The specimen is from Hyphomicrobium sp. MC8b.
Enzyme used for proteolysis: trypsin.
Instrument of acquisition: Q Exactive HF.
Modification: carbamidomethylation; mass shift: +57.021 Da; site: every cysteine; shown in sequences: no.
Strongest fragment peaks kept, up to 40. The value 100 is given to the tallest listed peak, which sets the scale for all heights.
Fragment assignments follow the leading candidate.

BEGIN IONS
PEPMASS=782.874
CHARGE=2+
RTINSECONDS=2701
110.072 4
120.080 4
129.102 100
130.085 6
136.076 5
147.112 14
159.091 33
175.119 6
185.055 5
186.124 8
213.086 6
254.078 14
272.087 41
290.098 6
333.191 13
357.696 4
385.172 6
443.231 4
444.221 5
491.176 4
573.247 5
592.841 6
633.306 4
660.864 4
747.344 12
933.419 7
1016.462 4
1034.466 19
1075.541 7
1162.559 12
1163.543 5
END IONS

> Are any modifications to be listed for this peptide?
None.

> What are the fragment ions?
  147.112 y(1) +K
  333.191 y(2) +W
  747.344 y(6)
  933.419 y(7) +W
  1034.466 y(8) +T
  1162.559 y(9) +K
  290.098 b(3) +DSS
  129.102 y(1)-H2O
  130.085 y(1)-NH3
  444.221 y(3)-NH3
  1016.462 y(8)-H2O
  185.055 b(2)-H2O
  272.087 b(3)-H2O
  385.172 b(4)-H2O
  159.091 imm W

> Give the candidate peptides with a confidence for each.
#1 DSSLKTWNGDQWK [very strong, 99%]

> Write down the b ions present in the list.
b3.

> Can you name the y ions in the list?
y1, y2, y6, y7, y8 and y9.

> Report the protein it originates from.
PQQ-dependent dehydrogenase, methanol/ethanol family (SAMN04488557_0701, A0A1I7MXQ4, Hyphomicrobium facile), residues 240 to 252 (other genes whose proteins hold it: 3).

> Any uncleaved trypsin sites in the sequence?
1, C-terminal to K5.